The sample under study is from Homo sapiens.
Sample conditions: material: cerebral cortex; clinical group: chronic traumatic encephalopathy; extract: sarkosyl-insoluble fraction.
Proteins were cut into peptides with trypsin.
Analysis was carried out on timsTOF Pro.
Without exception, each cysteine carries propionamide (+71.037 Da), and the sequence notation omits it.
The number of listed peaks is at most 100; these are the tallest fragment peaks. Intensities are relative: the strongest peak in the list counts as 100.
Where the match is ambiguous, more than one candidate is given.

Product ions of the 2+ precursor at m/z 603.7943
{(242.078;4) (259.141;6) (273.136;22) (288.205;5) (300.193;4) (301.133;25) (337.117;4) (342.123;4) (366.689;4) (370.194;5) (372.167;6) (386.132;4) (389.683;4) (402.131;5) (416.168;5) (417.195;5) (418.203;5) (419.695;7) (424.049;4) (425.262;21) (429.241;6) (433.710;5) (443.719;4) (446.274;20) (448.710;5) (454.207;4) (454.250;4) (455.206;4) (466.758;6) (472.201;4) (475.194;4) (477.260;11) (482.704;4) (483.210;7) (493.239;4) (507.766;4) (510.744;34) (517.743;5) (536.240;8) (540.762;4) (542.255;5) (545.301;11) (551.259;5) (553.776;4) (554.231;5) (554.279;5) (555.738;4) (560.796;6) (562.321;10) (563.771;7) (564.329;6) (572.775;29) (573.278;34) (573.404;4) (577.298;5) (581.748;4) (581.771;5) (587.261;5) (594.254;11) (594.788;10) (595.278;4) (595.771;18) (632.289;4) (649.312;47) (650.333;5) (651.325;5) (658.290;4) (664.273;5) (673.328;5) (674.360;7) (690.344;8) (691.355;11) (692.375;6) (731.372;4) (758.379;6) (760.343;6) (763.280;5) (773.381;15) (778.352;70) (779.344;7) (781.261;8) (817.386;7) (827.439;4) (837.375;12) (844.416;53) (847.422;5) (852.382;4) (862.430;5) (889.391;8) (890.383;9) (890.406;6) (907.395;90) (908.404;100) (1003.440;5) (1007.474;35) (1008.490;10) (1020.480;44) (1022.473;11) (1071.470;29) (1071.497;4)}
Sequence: SVIEEGDCKR (very high)
Mods: only the fixed ones
Formula: C48H83N15O19S
Monoisotopic mass: 1205.5710 Da
Cleavages seen: 5 of 9
Protein match: Glycogen phosphorylase, brain form (PYGB, P11216)
Position in protein: 430-439
Organism: Homo sapiens
Cleavage: one end was not made by the enzyme
Marked peaks:
mz,ion
477.26,y3 +CKR
649.31,y5 +GD
778.35,y6 +E
389.68,y6++
907.40,y7 +E
454.21,y7++
1020.48,y8 +I
510.74,y8++
300.19,b3 +SVI
429.24,b4 +E
632.29,y5-NH3
760.34,y6-H2O
889.39,y7-H2O
890.38,y7-NH3
1003.44,y8-NH3
594.79,precursor-H2O++
595.28,precursor-NH3++
908.40,y7 M+1